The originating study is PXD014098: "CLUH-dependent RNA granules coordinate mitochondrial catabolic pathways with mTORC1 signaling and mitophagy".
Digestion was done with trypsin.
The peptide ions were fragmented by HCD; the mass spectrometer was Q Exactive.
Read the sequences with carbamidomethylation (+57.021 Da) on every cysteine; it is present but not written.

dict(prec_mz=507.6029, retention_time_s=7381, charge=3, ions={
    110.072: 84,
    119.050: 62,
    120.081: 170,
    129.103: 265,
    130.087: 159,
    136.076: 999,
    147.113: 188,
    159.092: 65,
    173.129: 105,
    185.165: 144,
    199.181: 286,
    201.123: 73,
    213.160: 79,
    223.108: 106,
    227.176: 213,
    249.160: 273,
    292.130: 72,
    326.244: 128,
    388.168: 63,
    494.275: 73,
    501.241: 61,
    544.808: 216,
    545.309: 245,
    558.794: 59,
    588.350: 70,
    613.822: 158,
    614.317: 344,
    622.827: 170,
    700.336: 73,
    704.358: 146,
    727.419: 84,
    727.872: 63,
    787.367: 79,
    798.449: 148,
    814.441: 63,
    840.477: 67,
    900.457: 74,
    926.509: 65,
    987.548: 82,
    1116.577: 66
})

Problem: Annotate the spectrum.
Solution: 147.113 (y1), 840.477 (y7), 987.548 (y8), 494.275 (y8^2), 1116.577 (y9), 558.794 (y9^2), 622.827 (y10^2), 704.358 (y11^2), 129.103 (y1-H2O), 130.087 (y1-NH3), 613.822 (y10-H2O^2), 614.317 (y10-NH3^2), 249.160 (a2), 292.130 (internal-YQ), 120.081 (imm. F), 136.076 (imm. Y)

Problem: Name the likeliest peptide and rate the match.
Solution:
1. LYQEFGIRGFYK (confident)